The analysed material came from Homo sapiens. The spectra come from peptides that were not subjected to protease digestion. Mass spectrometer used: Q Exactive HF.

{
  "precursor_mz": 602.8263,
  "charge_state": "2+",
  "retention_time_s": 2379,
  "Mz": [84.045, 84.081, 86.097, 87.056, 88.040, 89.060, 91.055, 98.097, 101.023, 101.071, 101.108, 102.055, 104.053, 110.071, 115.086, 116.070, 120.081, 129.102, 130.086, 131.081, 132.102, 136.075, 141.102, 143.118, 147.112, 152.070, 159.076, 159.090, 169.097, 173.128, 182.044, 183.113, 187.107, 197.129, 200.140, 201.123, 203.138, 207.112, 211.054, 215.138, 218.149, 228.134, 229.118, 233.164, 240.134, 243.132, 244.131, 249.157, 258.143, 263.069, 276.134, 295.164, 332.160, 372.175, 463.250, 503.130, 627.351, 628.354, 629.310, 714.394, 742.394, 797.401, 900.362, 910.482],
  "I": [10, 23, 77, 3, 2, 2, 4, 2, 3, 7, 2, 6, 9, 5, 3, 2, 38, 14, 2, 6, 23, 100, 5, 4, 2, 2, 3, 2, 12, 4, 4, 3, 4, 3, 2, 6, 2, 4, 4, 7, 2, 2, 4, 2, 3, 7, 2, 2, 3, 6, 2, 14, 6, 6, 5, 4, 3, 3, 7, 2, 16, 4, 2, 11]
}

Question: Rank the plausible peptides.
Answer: KEIEEIPAYL (99%)

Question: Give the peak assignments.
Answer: 136.075 = Imm-Y; 86.097 = Imm-L/I; 84.081 = Imm-K-NH3; 132.102 = y1+; 742.394 = b6+; 295.164 = y2+; 169.097 = internal-PA; 910.482 = b8+; 84.045 = Imm-E-H2O; 215.138 = internal-EI-CO; 629.310 = b5+; 243.132 = internal-EI; 102.055 = Imm-E; 332.160 = internal-PAY; 372.175 = internal-EIE; 141.102 = internal-PA-CO; 463.250 = y4+; 258.143 = b2+; 240.134 = b2-H2O+; 101.108 = a1+

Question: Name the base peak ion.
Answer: The ion at m/z 136.075 is Imm-Y, corresponding to the immonium ion of tyrosine.

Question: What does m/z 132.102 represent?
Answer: Ion y1+ is the peak at m/z 132.102: the last residue (L), charge 1+.

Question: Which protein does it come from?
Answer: Lysine-specific demethylase 5B (KDM5B, Q9UGL1), residues 995 to 1004.